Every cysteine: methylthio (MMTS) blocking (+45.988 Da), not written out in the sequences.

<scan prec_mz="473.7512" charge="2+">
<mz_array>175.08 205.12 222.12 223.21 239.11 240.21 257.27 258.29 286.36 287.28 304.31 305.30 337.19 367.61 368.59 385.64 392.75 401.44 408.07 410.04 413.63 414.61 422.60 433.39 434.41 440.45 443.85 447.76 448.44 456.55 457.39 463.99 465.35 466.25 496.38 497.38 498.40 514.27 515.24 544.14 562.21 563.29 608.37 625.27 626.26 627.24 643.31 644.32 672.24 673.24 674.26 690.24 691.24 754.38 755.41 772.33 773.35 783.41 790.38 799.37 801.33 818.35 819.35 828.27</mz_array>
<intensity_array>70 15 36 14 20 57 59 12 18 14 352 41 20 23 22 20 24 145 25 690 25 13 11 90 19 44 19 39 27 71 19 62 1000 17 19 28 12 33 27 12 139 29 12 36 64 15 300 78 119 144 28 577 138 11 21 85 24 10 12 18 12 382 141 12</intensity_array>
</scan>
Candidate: KKQEEER
ID confidence: secure
Could also be: n/a
Modified residues: none
Molecular formula: C38H67N13O15
Calculated mass: 945.4880 Da
Precursor error: -0.1 ppm
Matched intensity: 64%
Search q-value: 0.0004
Observed mass: 945.488 Da
Explained peaks: y1 at 175.08 | b2-NH3 at 240.21 | b2 at 257.27 | y2 at 304.31 | y6^2+ at 410.04 | b4-NH3 at 497.38 | b4-NH3 13C at 498.40 | b4 at 514.27 | y4 at 562.21 | y4 13C at 563.29 | b5-H2O at 625.27 | b5-NH3 at 626.26 | b5-NH3 13C at 627.24 | b5 at 643.31 | b5 13C at 644.32 | y5-H2O at 672.24 | y5-NH3 at 673.24 | y5-NH3 13C at 674.26 | y5 at 690.24 | y5 13C at 691.24 | b6-NH3 at 755.41 | b6 at 772.33 | b6 13C at 773.35 | y6 at 818.35 | y6 13C at 819.35

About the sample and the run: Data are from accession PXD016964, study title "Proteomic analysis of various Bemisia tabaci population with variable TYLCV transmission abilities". The sample was sourced from Bemisia tabaci. The sample: material: whole adult insects; medium: cotton seedlings. Enzyme used for proteolysis: trypsin. Instrument of acquisition: LTQ Orbitrap Velos. The fragment scans are low resolution (about ±0.5 m/z).